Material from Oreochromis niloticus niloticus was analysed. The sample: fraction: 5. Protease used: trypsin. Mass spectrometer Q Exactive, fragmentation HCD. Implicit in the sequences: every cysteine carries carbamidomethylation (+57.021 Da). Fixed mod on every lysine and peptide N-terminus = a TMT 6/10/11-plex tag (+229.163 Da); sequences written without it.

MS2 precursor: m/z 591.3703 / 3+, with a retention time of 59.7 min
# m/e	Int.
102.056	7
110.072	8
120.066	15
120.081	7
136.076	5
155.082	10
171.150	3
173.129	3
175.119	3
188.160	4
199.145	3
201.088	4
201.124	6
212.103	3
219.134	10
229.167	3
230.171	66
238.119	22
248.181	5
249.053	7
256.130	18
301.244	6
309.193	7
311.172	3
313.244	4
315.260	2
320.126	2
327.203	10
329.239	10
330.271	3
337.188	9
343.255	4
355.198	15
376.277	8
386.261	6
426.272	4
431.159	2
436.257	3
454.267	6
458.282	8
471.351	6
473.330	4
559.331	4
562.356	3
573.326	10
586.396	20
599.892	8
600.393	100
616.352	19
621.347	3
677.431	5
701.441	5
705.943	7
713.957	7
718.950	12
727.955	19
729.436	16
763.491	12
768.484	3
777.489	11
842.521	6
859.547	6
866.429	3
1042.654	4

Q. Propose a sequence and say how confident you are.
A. VETGILKPGTVVT - 0.99

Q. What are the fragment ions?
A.
* 102.06 = y1-H2O+
* 120.07 = y1+
* 155.08 = int PG
* 171.15 = int VV-CO
* 199.15 = int VV
* 201.12 = y2-H2O+
* 219.13 = y2+
* 230.17 = whole tag
* 238.12 = int PGT-H2O
* 256.13 = int PGT
* 301.24 = a1+
* 329.24 = b1+
* 355.20 = int PGTV
* 454.27 = int PGTVV
* 458.28 = b2+
* 471.35 = int LK
* 559.33 = b3+
* 573.33 = y6+
* 600.39 = b7++
* 616.35 = b4+
* 677.43 = b9++
* 701.44 = a5+
* 718.95 = b10-H2O++
* 727.96 = b10++
* 729.44 = b5+
* 768.48 = b11-H2O++
* 777.49 = b11++
* 842.52 = b6+

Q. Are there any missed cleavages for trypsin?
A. None present.

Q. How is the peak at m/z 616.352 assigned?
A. m/z 616.352 = b4+; the first 4 residues (VETG), charge 1+.

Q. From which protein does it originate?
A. Elongation factor 1-alpha (EF-1a, Q8UW60), residues 267 to 279 (shared; other genes: 1).